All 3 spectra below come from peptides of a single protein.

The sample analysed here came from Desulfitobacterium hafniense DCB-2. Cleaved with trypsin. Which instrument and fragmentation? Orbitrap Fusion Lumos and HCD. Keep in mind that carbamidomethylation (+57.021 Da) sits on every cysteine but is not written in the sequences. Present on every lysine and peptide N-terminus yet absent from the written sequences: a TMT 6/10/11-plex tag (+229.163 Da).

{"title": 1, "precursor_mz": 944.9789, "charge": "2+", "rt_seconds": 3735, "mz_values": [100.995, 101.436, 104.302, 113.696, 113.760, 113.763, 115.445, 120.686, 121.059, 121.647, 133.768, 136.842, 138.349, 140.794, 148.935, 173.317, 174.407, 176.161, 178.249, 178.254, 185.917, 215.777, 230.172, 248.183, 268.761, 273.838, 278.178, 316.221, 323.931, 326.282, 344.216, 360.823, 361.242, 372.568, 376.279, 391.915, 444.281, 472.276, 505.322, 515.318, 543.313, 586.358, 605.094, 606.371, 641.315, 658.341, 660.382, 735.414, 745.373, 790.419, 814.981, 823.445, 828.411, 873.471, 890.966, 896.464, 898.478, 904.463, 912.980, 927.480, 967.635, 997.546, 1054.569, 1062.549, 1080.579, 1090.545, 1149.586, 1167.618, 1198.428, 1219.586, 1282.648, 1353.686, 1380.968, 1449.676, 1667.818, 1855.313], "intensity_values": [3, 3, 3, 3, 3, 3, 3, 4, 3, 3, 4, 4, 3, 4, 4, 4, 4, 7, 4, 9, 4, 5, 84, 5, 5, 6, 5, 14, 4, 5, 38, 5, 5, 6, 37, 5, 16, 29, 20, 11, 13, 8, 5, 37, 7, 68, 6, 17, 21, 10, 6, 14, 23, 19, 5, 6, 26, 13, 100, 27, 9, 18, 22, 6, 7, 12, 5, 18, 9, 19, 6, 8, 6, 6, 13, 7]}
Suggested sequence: NQADSM(+15.99)VYQ(+0.98)TEK
Assignment confidence: 0.99
Could also be: none
Fragment ions: 376.28 -> y1, 505.32 -> y2, 606.37 -> y3, 735.41 -> y4, 898.48 -> y5, 997.55 -> y6, 344.22 -> b1, 472.28 -> b2, 543.31 -> b3, 658.34 -> b4, 745.37 -> b5, 1080.58 -> y7-CH4SO, 1167.62 -> y8-CH4SO, 1282.65 -> y9-CH4SO, 1353.69 -> y10-CH4SO, 641.32 -> b4-NH3, 828.41 -> b6-CH4SO, 927.48 -> b7-CH4SO, 1090.55 -> b8-CH4SO, 1219.59 -> b9-CH4SO, 1449.68 -> b11-CH4SO, 316.22 -> a1, 444.28 -> a2, 515.32 -> a3, 912.98 -> p-CH4SO++, 230.17 -> whole tag

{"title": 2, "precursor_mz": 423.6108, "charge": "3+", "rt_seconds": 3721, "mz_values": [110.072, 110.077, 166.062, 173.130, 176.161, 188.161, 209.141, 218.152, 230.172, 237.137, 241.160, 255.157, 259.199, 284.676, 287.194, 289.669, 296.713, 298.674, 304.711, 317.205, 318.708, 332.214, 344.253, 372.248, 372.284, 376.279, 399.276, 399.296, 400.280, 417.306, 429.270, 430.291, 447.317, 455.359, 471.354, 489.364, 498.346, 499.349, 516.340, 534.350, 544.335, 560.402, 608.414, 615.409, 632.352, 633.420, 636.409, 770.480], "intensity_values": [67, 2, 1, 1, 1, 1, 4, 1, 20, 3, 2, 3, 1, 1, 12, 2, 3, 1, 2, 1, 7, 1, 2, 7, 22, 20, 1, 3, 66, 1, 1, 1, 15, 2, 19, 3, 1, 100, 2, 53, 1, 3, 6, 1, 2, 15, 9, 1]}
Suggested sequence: GIVHVSAK
Assignment confidence: 0.99
Could also be: none
Fragment ions: 376.28 -> y1, 447.32 -> y2, 534.35 -> y3, 633.42 -> y4, 770.48 -> y5, 287.19 -> b1, 400.28 -> b2, 499.35 -> b3, 636.41 -> b4, 318.71 -> b4++, 430.29 -> y2-NH3, 516.34 -> y3-H2O, 615.41 -> y4-H2O, 259.20 -> a1, 372.28 -> a2, 471.35 -> a3, 608.41 -> a4, 209.14 -> VH-CO internal, 237.14 -> VH internal, 110.07 -> imm H, 230.17 -> whole tag

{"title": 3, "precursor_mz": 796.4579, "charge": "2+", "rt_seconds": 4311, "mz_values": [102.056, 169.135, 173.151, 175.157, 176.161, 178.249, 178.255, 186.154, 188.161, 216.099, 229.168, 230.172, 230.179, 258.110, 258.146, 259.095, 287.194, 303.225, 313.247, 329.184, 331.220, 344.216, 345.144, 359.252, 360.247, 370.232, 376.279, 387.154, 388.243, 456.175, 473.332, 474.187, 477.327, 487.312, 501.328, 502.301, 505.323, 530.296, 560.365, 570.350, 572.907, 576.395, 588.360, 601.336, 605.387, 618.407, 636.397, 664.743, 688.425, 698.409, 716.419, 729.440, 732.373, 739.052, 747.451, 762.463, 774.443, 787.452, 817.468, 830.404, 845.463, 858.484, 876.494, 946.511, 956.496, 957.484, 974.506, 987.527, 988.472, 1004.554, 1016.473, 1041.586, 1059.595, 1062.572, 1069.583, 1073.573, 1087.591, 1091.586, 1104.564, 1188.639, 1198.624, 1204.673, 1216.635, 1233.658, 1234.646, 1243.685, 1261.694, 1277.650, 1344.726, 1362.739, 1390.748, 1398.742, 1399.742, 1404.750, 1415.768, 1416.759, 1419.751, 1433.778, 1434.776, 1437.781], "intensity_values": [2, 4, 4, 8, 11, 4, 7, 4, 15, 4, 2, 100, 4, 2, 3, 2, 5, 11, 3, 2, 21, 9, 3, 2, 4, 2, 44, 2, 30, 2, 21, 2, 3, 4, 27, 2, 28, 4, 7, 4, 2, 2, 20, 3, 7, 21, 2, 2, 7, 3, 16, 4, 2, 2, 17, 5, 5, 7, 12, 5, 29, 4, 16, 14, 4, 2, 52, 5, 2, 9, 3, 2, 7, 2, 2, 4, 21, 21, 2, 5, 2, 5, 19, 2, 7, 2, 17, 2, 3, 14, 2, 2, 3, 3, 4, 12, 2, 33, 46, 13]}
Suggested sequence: TGLSQEEIEK
Assignment confidence: 0.99
Could also be: none
Fragment ions: 376.28 -> y1, 505.32 -> y2, 618.41 -> y3, 747.45 -> y4, 876.49 -> y5, 1004.55 -> y6, 1091.59 -> y7, 1204.67 -> y8, 1261.69 -> y9, 331.22 -> b1, 388.24 -> b2, 501.33 -> b3, 588.36 -> b4, 716.42 -> b5, 845.46 -> b6, 974.51 -> b7, 1087.59 -> b8, 1216.64 -> b9, 359.25 -> y1-NH3, 487.31 -> y2-H2O, 729.44 -> y4-H2O, 858.48 -> y5-H2O, 987.53 -> y6-NH3, 1073.57 -> y7-H2O, 1243.69 -> y9-H2O, 370.23 -> b2-H2O, 570.35 -> b4-H2O, 698.41 -> b5-H2O, 956.50 -> b7-H2O, 957.48 -> b7-NH3, 1069.58 -> b8-H2O, 1198.62 -> b9-H2O, 303.23 -> a1, 360.25 -> a2, 473.33 -> a3, 560.37 -> a4, 688.43 -> a5, 817.47 -> a6, 946.51 -> a7, 1059.60 -> a8, 1188.64 -> a9, 787.45 -> p-H2O++, 216.10 -> SQ internal, 258.11 -> QE internal, 258.15 -> GLS internal, 259.10 -> EE internal, 329.18 -> LSQ internal, 345.14 -> SQE internal, 387.15 -> QEE internal, 474.19 -> SQEE internal, 102.06 -> imm E, 230.17 -> whole tag

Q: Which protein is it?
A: Chaperone protein DnaK (dnaK, B8FUN4).

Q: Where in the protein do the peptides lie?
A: GIVHVSAK (453-460), TGLSQEEIEK (476-485), NQADSMVYQTEK (508-519).

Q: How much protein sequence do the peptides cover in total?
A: 5% of the sequence (30 out of 614 residues).